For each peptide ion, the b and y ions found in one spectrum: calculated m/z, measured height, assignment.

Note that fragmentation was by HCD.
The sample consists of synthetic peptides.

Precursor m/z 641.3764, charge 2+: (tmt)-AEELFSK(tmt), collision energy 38
picco 301.2073: 50 <b1>, picco 376.2757: 56 <y1>, picco 430.2499: 66 <b2>, picco 463.3078: 67 <y2>, picco 559.2925: 100 <b3>, picco 610.3762: 60 <y3>
picco 672.3766: 74 <b4>, picco 723.4603: 46 <y4>, picco 819.4450: 44 <b5>, picco 852.5028: 31 <y5>, picco 906.4770: 17 <b6>, picco 981.5454: 30 <y6>

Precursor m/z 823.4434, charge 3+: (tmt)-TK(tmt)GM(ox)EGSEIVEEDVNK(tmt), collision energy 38
picco 331.2179: 7 <b1>, picco 344.7415: 9 <b2(2+)>, picco 373.2523: 7 <b3(2+)>, picco 376.2757: 60 <y1>, picco 446.7700: 4 <b4(2+)>, picco 490.3187: 87 <y2>
picco 511.2913: 9 <b5(2+)>, picco 539.8020: 7 <b6(2+)>, picco 583.3180: 16 <b7(2+)>, picco 589.3871: 78 <y3>, picco 647.8393: 100 <b8(2+)>, picco 704.4140: 76 <y4>
picco 753.9155: 18 <b10(2+)>, picco 818.4368: 13 <b11(2+)>, picco 833.4566: 47 <y5>, picco 940.4716: 7 <b13(2+)>, picco 962.4992: 58 <y6>, picco 1061.5676: 36 <y7>
picco 1174.6517: 4 <y8>

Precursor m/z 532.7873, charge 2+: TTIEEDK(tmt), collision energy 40
picco 203.1026: 42 <b2>, picco 316.1867: 2 <b3>, picco 376.2757: 100 <y1>, picco 445.2293: 1 <b4>, picco 491.3027: 60 <y2>, picco 620.3453: 74 <y3>
picco 749.3879: 81 <y4>, picco 862.4719: 23 <y5>

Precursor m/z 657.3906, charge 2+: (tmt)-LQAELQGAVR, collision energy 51
picco 175.1190: 100 <y1>, picco 274.1874: 10 <y2>, picco 343.2543: 66 <b1>, picco 345.2245: 6 <y3>, picco 402.2459: 14 <y4>, picco 471.3128: 89 <b2>
picco 486.2671: 2 <y9(2+)>, picco 530.3045: 6 <y5>, picco 542.3500: 59 <b3>, picco 643.3886: 47 <y6>, picco 671.3926: 97 <b4>, picco 772.4312: 3 <y7>
picco 784.4766: 14 <b5>, picco 843.4683: 4 <y8>, picco 912.5352: 4 <b6>, picco 969.5566: 2 <b7>, picco 971.5269: 2 <y9>

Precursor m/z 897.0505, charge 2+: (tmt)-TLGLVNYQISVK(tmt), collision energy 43
picco 331.2179: 78 <b1>, picco 376.2757: 87 <y1>, picco 444.3019: 35 <b2>, picco 475.3441: 27 <y2>, picco 501.3234: 100 <b3>, picco 562.3762: 48 <y3>
picco 614.4075: 78 <b4>, picco 675.4603: 20 <y4>, picco 713.4759: 42 <b5>, picco 803.5188: 12 <y5>, picco 827.5188: 42 <b6>, picco 990.5822: 19 <b7>
picco 1118.6407: 15 <b8>

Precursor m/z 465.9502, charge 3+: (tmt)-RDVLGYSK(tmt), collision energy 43
picco 193.6393: 12 <b1(2+)>, picco 251.1528: 100 <b2(2+)>, picco 300.6870: 11 <b3(2+)>, picco 357.2290: 6 <b4(2+)>, picco 376.2757: 39 <y1>, picco 385.7397: 14 <b5(2+)>
picco 386.2713: 4 <b1>, picco 463.3078: 68 <y2>, picco 467.2714: 5 <b6(2+)>, picco 501.2982: 13 <b2>, picco 510.7874: 3 <b7(2+)>, picco 600.3667: 6 <b3>
picco 626.3711: 12 <y3>, picco 683.3926: 28 <y4>, picco 713.4507: 2 <b4>, picco 770.4722: 7 <b5>, picco 796.4766: 5 <y5>, picco 895.5450: 2 <y6>
picco 933.5355: 1 <b6>, picco 1010.5720: 1 <y7>, picco 1020.5676: 1 <b7>